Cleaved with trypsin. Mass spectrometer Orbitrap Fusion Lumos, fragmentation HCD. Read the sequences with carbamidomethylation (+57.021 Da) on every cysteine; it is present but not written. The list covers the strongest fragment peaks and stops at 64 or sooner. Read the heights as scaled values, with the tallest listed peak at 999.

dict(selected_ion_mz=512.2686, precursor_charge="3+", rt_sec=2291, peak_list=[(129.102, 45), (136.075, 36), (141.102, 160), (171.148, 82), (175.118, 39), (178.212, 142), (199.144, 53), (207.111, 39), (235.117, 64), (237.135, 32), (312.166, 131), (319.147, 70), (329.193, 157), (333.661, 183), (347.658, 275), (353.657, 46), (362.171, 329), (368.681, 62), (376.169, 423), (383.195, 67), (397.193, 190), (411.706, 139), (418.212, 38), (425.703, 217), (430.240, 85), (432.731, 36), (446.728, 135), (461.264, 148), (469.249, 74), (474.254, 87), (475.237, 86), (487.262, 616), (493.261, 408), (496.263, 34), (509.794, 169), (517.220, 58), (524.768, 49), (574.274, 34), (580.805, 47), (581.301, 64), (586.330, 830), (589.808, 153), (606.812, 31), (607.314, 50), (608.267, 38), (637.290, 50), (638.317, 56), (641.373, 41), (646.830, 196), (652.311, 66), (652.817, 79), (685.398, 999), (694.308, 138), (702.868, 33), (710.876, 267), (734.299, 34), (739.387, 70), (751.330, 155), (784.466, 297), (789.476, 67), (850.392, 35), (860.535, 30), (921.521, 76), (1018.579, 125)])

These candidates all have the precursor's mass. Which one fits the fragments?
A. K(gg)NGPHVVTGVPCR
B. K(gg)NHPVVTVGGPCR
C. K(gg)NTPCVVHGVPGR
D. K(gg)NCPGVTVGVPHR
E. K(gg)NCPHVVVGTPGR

E = K(gg)NCPHVVVGTPGR. The b and y ion matches total 4 for A, 3 for B, 4 for C, 8 for D and 20 for E.

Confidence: almost certain, 99%
Interpreted peaks: internal VV-28 171.148, y1 175.118, internal VV 199.144, y4-17^2 207.111, internal PH 235.117, internal HV 237.135, y3-17 312.166, y3 329.193, b5^2 376.169, b6^2 425.703, y4 430.240, y9^2 461.264, y5-18 469.249, b7^2 475.237, y5 487.262, y10^2 509.794, b3 517.220, b8^2 524.768, y11-18^2 580.805, y11-18^2 M+1 581.301, y6 586.330, y11^2 589.808, y12-17^2 638.317, y12^2 646.830, y7 685.398, b5-17 734.299, b5 751.330, y8 784.466, b6 850.392, y9 921.521, y10 1018.579